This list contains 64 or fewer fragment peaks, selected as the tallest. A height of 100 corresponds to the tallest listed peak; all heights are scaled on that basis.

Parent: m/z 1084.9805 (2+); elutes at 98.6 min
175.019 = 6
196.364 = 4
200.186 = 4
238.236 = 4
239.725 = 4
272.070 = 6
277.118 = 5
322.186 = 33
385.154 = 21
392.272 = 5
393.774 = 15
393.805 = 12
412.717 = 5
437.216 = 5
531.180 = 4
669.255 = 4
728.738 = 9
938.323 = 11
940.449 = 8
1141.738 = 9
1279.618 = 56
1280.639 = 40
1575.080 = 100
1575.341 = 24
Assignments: b_2 = 272.070; y_2 = 322.186; b_3 = 385.154; y_3 = 437.216; y_7 = 940.449; y_10 = 1279.618
Sequences that fit:
#1 (-17.03)-QC(+57.02)LFENDPEINELFDFR | 90%
PTMs: cyclisation to pyroglutamate on the N-terminus and carbamidomethylation on C2 | Chemical formula: C97H137N23O32S | Calculated monoisotopic mass: 2167.9521 Da | Error: -2.6 ppm | Bond coverage: 6 of 16 | Order not shown by the fragments: Q1-C2, F4-D7, P8-I10, N11-F14, F16-R17

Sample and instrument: Organism of origin: Schistosoma mansoni. Sample details: material: esophageal fragment of adult worm; time: adult, 45 days after mouse infection. The digestion used trypsin. MS/MS acquired on Q Exactive HF.